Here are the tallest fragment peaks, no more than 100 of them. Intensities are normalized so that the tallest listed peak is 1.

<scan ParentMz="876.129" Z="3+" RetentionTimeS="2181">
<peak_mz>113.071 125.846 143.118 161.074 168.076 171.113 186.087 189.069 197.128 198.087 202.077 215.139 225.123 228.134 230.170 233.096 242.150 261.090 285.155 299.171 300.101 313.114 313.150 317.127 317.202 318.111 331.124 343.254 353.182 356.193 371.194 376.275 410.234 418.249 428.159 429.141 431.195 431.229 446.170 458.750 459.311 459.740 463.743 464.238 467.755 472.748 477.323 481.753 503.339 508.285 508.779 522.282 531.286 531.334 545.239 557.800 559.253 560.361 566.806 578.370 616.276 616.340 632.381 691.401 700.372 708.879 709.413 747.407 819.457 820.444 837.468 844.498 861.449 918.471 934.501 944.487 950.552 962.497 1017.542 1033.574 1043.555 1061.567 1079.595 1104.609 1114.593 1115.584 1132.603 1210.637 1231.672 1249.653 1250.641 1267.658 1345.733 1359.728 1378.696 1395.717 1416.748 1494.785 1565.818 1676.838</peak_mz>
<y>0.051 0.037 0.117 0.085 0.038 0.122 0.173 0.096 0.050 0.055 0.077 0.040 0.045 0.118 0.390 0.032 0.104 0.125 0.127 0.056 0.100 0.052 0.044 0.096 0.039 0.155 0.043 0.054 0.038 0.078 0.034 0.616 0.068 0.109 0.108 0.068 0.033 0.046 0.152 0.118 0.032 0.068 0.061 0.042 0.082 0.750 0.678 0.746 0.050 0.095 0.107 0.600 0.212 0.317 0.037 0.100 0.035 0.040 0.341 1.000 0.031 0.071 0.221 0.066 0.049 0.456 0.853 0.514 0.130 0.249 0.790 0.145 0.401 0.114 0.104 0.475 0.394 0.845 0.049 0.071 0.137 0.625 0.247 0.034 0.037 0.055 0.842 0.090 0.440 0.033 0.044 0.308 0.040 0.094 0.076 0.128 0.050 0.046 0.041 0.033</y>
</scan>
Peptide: [+229.1629]-STITDNTVAVQGMEIQMTTK[+229.1629]
Est. probability: 0.99
Formula: C105[13C]8H194N26[15N]2O38S2
Intensity explained: 74%
Bond coverage: 19 of 19
Source protein: DUF4292 domain-containing protein (EU348_05575, A0A411DJZ7)
Residues: 61-80
Fragment ions: y1 (376.28); y2 (477.32); y3 (578.37); y4 (709.41); y5 (837.47); y6 (950.55); y7 (1079.60); y8 (1210.64); y9 (1267.66); y10 (1395.72); y11 (1494.79); y12 (1565.82); b1 (317.20); b2 (418.25); b3 (531.33); b4 (632.38); b5 (747.41); b6 (861.45); b7 (962.50); b8 (1061.57); b9 (1132.60); b10 (1231.67); b11 (1359.73); b12 (1416.75); b14 (1676.84); y2-H2O (459.31); y3-H2O (560.36); y4-H2O (691.40); y5-H2O (819.46); y5-NH3 (820.44); y5-H2O²⁺ (410.23); y9-H2O (1249.65); y9-NH3 (1250.64); y10-NH3 (1378.70); b7-H2O (944.49); b8-H2O (1043.56); b9-H2O (1114.59); b9-NH3 (1115.58); a3 (503.34); a7 (934.50); a8 (1033.57); a9 (1104.61); int(VA-CO) (143.12); int(GM-CO) (161.07); int(VA) (171.11); int(QG) (186.09); int(GM) (189.07); int(TI-H2O) (197.13); int(TI) (215.14); int(VQ) (228.13); int(MT) (233.10); int(IQ) (242.15); int(ME) (261.09); int(VQG) (285.16); int(AVQ) (299.17); int(GME-H2O) (300.10); int(TDN-H2O) (313.11); int(QGM) (317.13); int(GME) (318.11); int(TDN) (331.12); int(EIQ-H2O) (353.18); int(AVQG) (356.19); int(EIQ) (371.19); int(GMEI) (431.20); int(QGME) (446.17); cleaved tag (230.17)

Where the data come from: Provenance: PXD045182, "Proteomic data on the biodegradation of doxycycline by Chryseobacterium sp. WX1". Derived from Chryseobacterium sp. P567. Experimental condition: strain: WX1; material: cells; time: 24 h; medium: doxycycline degradation medium. Cleavage enzyme: trypsin. Note that the data were acquired on Orbitrap Exploris 480 with HCD fragmentation.